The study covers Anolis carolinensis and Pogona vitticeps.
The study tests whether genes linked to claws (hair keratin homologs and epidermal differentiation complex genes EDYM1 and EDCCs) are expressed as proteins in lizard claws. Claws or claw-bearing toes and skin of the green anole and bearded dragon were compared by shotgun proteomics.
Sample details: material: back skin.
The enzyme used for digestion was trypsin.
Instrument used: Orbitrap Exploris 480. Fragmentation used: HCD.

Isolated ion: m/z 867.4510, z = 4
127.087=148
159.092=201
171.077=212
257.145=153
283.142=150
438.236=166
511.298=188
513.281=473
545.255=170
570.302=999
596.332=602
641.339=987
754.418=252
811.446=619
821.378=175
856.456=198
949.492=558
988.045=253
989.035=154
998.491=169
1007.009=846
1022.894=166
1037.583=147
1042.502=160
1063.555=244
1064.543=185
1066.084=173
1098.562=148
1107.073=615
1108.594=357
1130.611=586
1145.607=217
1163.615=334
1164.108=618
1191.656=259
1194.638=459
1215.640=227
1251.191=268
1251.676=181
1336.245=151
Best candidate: ATQAGVGVGDWVLSIDGENTSSLTHIEAQNKIR
Confidence: tentative
Neutral mass: 3465.775 Da
Peaks accounted for: 856.456: y15++ | 949.492: y17++ | 1007.009: y18++ | 1063.555: y19++ | 1107.073: y20++ | 1163.615: y21++ | 1042.502: b11 | 1191.656: y10-H2O | 596.332: y10-H2O++ | 998.491: y18-NH3++ | 1098.562: y20-NH3++ | 283.142: b3-H2O | 159.092: immonium W | 1164.108: y21++ iso1